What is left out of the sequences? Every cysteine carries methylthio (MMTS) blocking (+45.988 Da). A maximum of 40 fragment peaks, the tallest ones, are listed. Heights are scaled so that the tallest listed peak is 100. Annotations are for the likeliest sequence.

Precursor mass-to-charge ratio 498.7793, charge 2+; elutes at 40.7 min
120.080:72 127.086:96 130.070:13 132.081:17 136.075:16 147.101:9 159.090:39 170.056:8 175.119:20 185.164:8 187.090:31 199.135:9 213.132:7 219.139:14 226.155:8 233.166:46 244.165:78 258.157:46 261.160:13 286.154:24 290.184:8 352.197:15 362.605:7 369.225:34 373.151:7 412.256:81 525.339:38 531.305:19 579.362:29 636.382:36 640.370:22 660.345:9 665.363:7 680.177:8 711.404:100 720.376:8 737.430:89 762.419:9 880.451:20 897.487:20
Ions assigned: [(244.165, "y2"), (412.256, "y4"), (525.339, "y5"), (640.370, "y6"), (711.404, "y7"), (897.487, "y8"), (286.154, "b2"), (226.155, "y2-H2O"), (880.451, "y8-NH3"), (258.157, "a2"), (373.151, "int(WAD)"), (159.090, "W immonium")]
Candidate: VWADIPAPK
Confidence in the match: 99%
Formula: C48H73N11O12
Precursor mass error: +0.0 ppm
Intensity explained: 42%
Backbone bonds with an ion: 6 of 8

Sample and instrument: The specimen is from Acipenser baerii. The peptides result from digestion with trypsin. What were the spectra measured on? Orbitrap Exploris 480.